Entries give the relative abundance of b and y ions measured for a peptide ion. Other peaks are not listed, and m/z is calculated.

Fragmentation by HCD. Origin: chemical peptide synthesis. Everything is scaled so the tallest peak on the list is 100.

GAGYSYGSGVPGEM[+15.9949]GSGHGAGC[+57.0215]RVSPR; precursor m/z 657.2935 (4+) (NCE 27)
picco 129.066 int. 1 [b2]
picco 175.119 int. 1 [y1]
picco 186.087 int. 1 [b3]
picco 272.172 int. 1 [y2]
picco 349.151 int. 1 [b4]
picco 416.216 int. 1 [y7 2+]
picco 433.211 int. 1 [y13 3+]
picco 436.183 int. 8 [b5]
picco 451.735 int. 1 [y8 2+]
picco 480.246 int. 1 [y9 2+]
picco 482.223 int. 2 [y14 3+]
picco 525.237 int. 1 [y15 3+]
picco 544.244 int. 1 [y16 3+]
picco 548.775 int. 1 [y10 2+]
picco 576.595 int. 100 [y17 3+]
picco 599.246 int. 6 [b6]
picco 609.618 int. 3 [y18 3+]
picco 620.802 int. 1 [y12 2+]
picco 628.625 int. 4 [y19 3+]
picco 649.313 int. 7 [y13 2+]
picco 676.643 int. 11 [y21 3+]
picco 722.830 int. 3 [y14 2+]
picco 730.997 int. 11 [y22 3+]
picco 743.299 int. 1 [b8]
picco 787.352 int. 1 [y15 2+]
picco 800.321 int. 1 [b9]
picco 815.862 int. 3 [y16 2+]
picco 864.389 int. 45 [y17 2+]
picco 899.389 int. 2 [b10]
picco 913.923 int. 1 [y18 2+]
picco 942.434 int. 1 [y19 2+]
picco 985.950 int. 1 [y20 2+]
picco 1014.460 int. 2 [y21 2+]

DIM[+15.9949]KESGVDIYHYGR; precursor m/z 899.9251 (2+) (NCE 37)
picco 175.119 int. 50 [y1]
picco 229.118 int. 48 [b2]
picco 232.140 int. 20 [y2]
picco 376.154 int. 20 [b3]
picco 395.204 int. 40 [y3]
picco 532.263 int. 50 [y4]
picco 695.326 int. 39 [y5]
picco 808.410 int. 100 [y6]
picco 923.437 int. 38 [y7]
picco 1022.505 int. 11 [y8]
picco 1079.527 int. 38 [y9]
picco 1166.559 int. 77 [y10]
picco 1295.601 int. 40 [y11]
picco 1423.696 int. 12 [y12]

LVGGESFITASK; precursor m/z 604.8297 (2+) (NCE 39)
picco 147.113 int. 38 [y1]
picco 213.160 int. 48 [b2]
picco 234.145 int. 47 [y2]
picco 270.181 int. 7 [b3]
picco 305.182 int. 36 [y3]
picco 327.203 int. 4 [b4]
picco 406.230 int. 100 [y4]
picco 519.314 int. 28 [y5]
picco 666.382 int. 12 [y6]
picco 753.414 int. 15 [y7]
picco 882.457 int. 3 [y8]
picco 939.478 int. 7 [y9]
picco 996.500 int. 40 [y10]
picco 1095.568 int. 5 [y11]

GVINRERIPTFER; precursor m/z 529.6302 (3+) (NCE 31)
picco 157.097 int. 16 [b2]
picco 175.119 int. 90 [y1]
picco 226.119 int. 2 [y3 2+]
picco 270.181 int. 5 [b3]
picco 304.162 int. 3 [y2]
picco 325.169 int. 33 [y5 2+]
picco 381.711 int. 1 [y6 2+]
picco 413.238 int. 87 [b7 2+]
picco 451.230 int. 7 [y3]
picco 459.761 int. 37 [y7 2+]
picco 469.780 int. 20 [b8 2+]
picco 524.283 int. 58 [y8 2+]
picco 540.325 int. 5 [b5]
picco 552.278 int. 13 [y4]
picco 568.830 int. 17 [b10 2+]
picco 602.333 int. 2 [y9 2+]
picco 642.365 int. 28 [b11 2+]
picco 649.330 int. 73 [y5]
picco 659.355 int. 6 [y10 2+]
picco 669.368 int. 14 [b6]
picco 706.886 int. 100 [b12 2+]
picco 715.897 int. 41 [y11 2+]
picco 762.414 int. 22 [y6]
picco 765.431 int. 3 [y12 2+]

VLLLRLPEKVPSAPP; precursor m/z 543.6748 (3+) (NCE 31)
picco 116.071 int. 17 [y1]
picco 213.123 int. 100 [y2]
picco 213.160 int. 24 [b2]
picco 284.160 int. 5 [y3]
picco 326.244 int. 5 [b3]
picco 468.245 int. 4 [y5]
picco 595.429 int. 4 [b5]
picco 652.390 int. 4 [y12 2+]
picco 708.513 int. 8 [b6]
picco 708.932 int. 42 [y13 2+]
picco 708.951 int. 42 [b13 2+]
picco 765.474 int. 12 [y14 2+]
picco 934.608 int. 6 [b8]
picco 1161.772 int. 6 [b10]

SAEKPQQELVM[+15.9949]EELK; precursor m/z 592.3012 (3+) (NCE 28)
picco 147.113 int. 9 [y1]
picco 159.076 int. 74 [b2]
picco 260.197 int. 13 [y2]
picco 288.119 int. 9 [b3]
picco 321.166 int. 2 [b6 2+]
picco 333.162 int. 3 [y5 2+]
picco 382.697 int. 10 [y6 2+]
picco 385.196 int. 15 [b7 2+]
picco 389.239 int. 4 [y3]
picco 416.214 int. 4 [b4]
picco 439.239 int. 9 [y7 2+]
picco 449.717 int. 30 [b8 2+]
picco 506.259 int. 9 [b9 2+]
picco 518.282 int. 13 [y4]
picco 567.789 int. 2 [y9 2+]
picco 629.311 int. 2 [b11 2+]
picco 631.818 int. 2 [y10 2+]
picco 641.325 int. 17 [b6]
picco 665.317 int. 56 [y5]
picco 680.345 int. 49 [y11 2+]
picco 693.832 int. 1 [b12 2+]
picco 744.392 int. 30 [y12 2+]
picco 758.353 int. 1 [b13 2+]
picco 764.386 int. 89 [y6]
picco 769.384 int. 19 [b7]
picco 808.914 int. 100 [y13 2+]
picco 844.432 int. 21 [y14 2+]
picco 877.470 int. 54 [y7]
picco 898.427 int. 41 [b8]
picco 1006.513 int. 23 [y8]
picco 1011.511 int. 14 [b9]
picco 1110.579 int. 3 [b10]
picco 1134.571 int. 6 [y9]
picco 1359.682 int. 10 [y11]

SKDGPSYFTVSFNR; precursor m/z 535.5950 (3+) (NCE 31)
picco 166.084 int. 1 [b3 2+]
picco 175.119 int. 6 [y1]
picco 216.134 int. 8 [b2]
picco 218.619 int. 1 [y3 2+]
picco 262.135 int. 2 [y4 2+]
picco 289.162 int. 6 [y2]
picco 311.669 int. 2 [y5 2+]
picco 331.161 int. 3 [b3]
picco 362.193 int. 1 [y6 2+]
picco 368.169 int. 1 [b7 2+]
picco 388.183 int. 2 [b4]
picco 435.727 int. 1 [y7 2+]
picco 436.230 int. 21 [y3]
picco 441.703 int. 1 [b8 2+]
picco 485.235 int. 1 [b5]
picco 492.227 int. 5 [b9 2+]
picco 523.262 int. 100 [y4]
picco 572.267 int. 7 [b6]
picco 585.277 int. 1 [b11 2+]
picco 622.331 int. 45 [y5]
picco 723.378 int. 45 [y6]
picco 735.331 int. 20 [b7]
picco 870.447 int. 10 [y7]
picco 882.399 int. 7 [b8]
picco 983.447 int. 7 [b9]
picco 1033.510 int. 1 [y8]
picco 1082.515 int. 1 [b10]

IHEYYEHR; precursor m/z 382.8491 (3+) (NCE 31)
picco 156.593 int. 19 [y2 2+]
picco 175.119 int. 56 [y1]
picco 251.150 int. 36 [b2]
picco 302.646 int. 10 [y4 2+]
picco 312.178 int. 100 [y2]
picco 380.193 int. 33 [b3]
picco 384.177 int. 7 [y5 2+]
picco 441.220 int. 58 [y3]
picco 448.698 int. 5 [y6 2+]
picco 517.228 int. 34 [y7 2+]
picco 543.256 int. 14 [b4]
picco 604.284 int. 44 [y4]
picco 706.320 int. 5 [b5]
picco 767.347 int. 43 [y5]
picco 896.390 int. 30 [y6]

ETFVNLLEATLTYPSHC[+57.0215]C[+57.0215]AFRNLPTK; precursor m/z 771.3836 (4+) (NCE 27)
picco 147.113 int. 9 [y1]
picco 231.098 int. 15 [b2]
picco 345.213 int. 7 [y3]
picco 378.166 int. 10 [b3]
picco 477.234 int. 5 [b4]
picco 529.922 int. 9 [y13 3+]
picco 617.959 int. 3 [y15 3+]
picco 655.654 int. 5 [y16 3+]
picco 689.336 int. 10 [y17 3+]
picco 704.361 int. 10 [b6]
picco 713.015 int. 10 [y18 3+]
picco 756.030 int. 20 [y19 3+]
picco 793.724 int. 33 [y20 3+]
picco 794.380 int. 100 [y13 2+]
picco 831.419 int. 14 [y21 3+]
picco 869.433 int. 31 [y22 3+]
picco 875.911 int. 40 [y14 2+]
picco 902.456 int. 10 [y23 3+]
picco 926.435 int. 77 [y15 2+]
picco 945.791 int. 4 [b24 3+]
picco 946.488 int. 9 [b8]
picco 951.479 int. 8 [y24 3+]
picco 982.977 int. 35 [y16 2+]
picco 1017.525 int. 4 [b9]
picco 1033.501 int. 40 [y17 2+]
picco 1069.020 int. 40 [y18 2+]
picco 1133.541 int. 46 [y19 2+]
picco 1190.083 int. 9 [y20 2+]
picco 1303.646 int. 4 [y22 2+]

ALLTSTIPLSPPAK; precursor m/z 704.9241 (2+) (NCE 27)
picco 147.113 int. 6 [y1]
picco 185.128 int. 26 [b2]
picco 298.213 int. 13 [b3]
picco 315.203 int. 3 [y3]
picco 399.260 int. 11 [b4]
picco 412.255 int. 43 [y4]
picco 499.287 int. 9 [y5]
picco 587.340 int. 7 [b6]
picco 612.864 int. 3 [y12 2+]
picco 700.424 int. 5 [b7]
picco 709.424 int. 100 [y7]
picco 822.508 int. 17 [y8]
picco 923.556 int. 13 [y9]
picco 1010.588 int. 35 [y10]
picco 1111.636 int. 38 [y11]
picco 1224.720 int. 11 [y12]